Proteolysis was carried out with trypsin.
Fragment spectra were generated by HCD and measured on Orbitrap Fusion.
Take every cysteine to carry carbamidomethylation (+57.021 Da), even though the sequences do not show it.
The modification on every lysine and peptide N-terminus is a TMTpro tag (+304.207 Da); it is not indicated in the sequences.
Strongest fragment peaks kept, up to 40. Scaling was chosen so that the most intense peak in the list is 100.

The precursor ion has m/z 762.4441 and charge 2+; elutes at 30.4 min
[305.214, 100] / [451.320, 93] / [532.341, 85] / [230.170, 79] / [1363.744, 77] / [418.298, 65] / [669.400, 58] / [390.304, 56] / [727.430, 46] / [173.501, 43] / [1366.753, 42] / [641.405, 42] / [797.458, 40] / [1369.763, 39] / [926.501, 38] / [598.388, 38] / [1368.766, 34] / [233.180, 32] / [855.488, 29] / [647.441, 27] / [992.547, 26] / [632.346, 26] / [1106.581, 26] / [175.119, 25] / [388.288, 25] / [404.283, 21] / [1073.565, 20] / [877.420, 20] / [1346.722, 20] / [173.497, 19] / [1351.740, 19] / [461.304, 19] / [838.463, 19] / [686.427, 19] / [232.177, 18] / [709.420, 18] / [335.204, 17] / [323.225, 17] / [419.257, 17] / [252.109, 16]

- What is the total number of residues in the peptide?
  Number of residues: 7.

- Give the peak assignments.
  y1 +K = 451.320; y2 +F = 598.388; y3 +E = 727.430; y4 +Q = 855.488; y5 +H = 992.547; y6 +N = 1106.581; b1 +L = 418.298; b2 +N = 532.341; b3 +H = 669.400; b4 +Q = 797.458; b5 +E = 926.501; b6 +F = 1073.565; y3-18 = 709.420; y4-17 = 838.463; a1 = 390.304; a3 = 641.405; int. NH = 252.109; cleaved tag = 305.214

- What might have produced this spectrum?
  LNHQEFK - 99%

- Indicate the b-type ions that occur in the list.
  b1, b2, b3, b4, b5 and b6.

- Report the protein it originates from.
  Spectrin alpha chain, non-erythrocytic 1 (Sptan1, P16086), residues 2343 to 2349 (shared; other genes: 2).

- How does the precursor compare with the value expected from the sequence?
  Referenced to the computed m/z of 762.4449, the error is -1.1 ppm.